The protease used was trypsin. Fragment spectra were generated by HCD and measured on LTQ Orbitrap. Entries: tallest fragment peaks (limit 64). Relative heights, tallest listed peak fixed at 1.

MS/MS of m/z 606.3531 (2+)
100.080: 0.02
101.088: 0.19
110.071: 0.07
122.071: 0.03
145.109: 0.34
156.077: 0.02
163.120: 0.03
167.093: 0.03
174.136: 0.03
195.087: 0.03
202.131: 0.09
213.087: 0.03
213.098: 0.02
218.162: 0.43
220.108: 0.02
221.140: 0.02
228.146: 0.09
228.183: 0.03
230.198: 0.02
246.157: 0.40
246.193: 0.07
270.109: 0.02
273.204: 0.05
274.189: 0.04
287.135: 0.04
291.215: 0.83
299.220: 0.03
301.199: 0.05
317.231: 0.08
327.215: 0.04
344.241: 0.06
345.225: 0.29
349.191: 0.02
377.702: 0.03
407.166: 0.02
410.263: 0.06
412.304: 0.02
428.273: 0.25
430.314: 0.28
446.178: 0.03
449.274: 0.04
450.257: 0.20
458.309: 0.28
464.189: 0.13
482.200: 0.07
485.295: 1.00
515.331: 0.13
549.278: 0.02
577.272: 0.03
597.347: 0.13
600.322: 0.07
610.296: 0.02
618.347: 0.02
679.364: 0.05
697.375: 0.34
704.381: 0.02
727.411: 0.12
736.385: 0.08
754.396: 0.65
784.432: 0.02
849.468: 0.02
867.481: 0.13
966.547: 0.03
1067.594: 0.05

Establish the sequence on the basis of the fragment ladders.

The precursor m/z of 606.3531 at charge 2+ translates to a neutral mass of 1210.692 Da.

Beginning at water plus a proton (19.018), read the y ions from the C-terminus:
y1 291.215: +272.197 = K(+144.10)
y2 428.273: +137.058 = H
y3 485.295: +57.022 = G
y4 600.322: +115.027 = D
y5 697.375: +97.053 = P
y6 754.396: +57.021 = G
y7 867.481: +113.085 = L/I
y8 966.547: +99.066 = V
From the last y ion to the intact peptide (MH+): 245.15 = T with the terminal +144.10

b ions, from the N-terminus, starting at a proton (1.007):
b1 246.157: +245.150 = T with the terminal +144.10
b2 345.225: +99.068 = V
b3 458.309: +113.084 = L/I
b4 515.331: +57.022 = G
b6 727.411: +212.080 = a gap, perhaps D + P
b7 784.432: +57.021 = G
Step from the final b ion to the whole peptide (MH+ - H2O): 409.26 = a gap, perhaps H + K(+144.10)

With a calculated mass of 1210.691 Da, [iTRAQ4plex]-TVIGPDGHK[iTRAQ4plex] is the matched peptide. The ladders do not distinguish L from I.

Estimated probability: 99%
Fragment assignments:
110.071 → Imm-H
145.109 → whole tag
167.093 → internal-GH-CO
195.087 → internal-GH
213.087 → internal-PD
218.162 → a(1)
246.157 → b(1)
270.109 → internal-GPD
273.204 → y(1)-H2O
274.189 → y(1)-NH3
291.215 → y(1)
317.231 → a(2)
327.215 → b(2)-H2O
345.225 → b(2)
349.191 → y(5)++
377.702 → y(6)++
407.166 → internal-PDGH
410.263 → y(2)-H2O
428.273 → y(2)
430.314 → a(3)
458.309 → b(3)
485.295 → y(3)
515.331 → b(4)
597.347 → prec-H2O++
600.322 → y(4)
679.364 → y(5)-H2O
697.375 → y(5)
727.411 → b(6)
736.385 → y(6)-H2O
754.396 → y(6)
784.432 → b(7)
849.468 → y(7)-H2O
867.481 → y(7)
966.547 → y(8)